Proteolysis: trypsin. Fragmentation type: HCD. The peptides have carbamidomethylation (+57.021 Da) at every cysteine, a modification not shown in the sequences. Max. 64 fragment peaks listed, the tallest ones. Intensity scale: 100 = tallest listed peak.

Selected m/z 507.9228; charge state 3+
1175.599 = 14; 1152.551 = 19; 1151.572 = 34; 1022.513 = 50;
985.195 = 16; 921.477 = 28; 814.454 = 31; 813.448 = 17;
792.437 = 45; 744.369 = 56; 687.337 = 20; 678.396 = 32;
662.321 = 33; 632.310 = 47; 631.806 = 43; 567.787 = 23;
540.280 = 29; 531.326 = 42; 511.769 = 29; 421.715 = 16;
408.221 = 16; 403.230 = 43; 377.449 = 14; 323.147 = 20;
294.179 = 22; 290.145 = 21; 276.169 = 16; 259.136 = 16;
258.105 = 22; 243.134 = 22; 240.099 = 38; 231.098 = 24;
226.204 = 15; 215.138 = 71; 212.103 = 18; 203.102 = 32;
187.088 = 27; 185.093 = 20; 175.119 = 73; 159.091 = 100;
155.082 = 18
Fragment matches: 175.119 [y1 +R], 290.145 [y2 +D], 403.230 [y3 +I], 531.326 [y4 +K], 678.396 [y5 +F], 792.437 [y6 +N], 921.477 [y7 +E], 1022.513 [y8 +T], 511.769 [y8++], 1151.572 [y9 +E], 243.134 [b2 +IE], 631.806 [y10-NH3++], 215.138 [a2], 203.102 [internal-ET-CO], 231.098 [internal-ET], 276.169 [internal-FK], 632.310 [y10-NH3++ isotope]
Interpretation: IEQETENFKIDR
Assignment confidence: 0.99
PTMs: none | Molecular formula: C65H104N18O24 | Monoisotopic mass: 1520.7471 Da | Error: -0.3 ppm | Share of listed intensity explained: 51% | Backbone bonds with an ion: 10 of 11 | Precursor neutral mass: 1520.747 Da | Order not fixed by the main ion series: I1-E2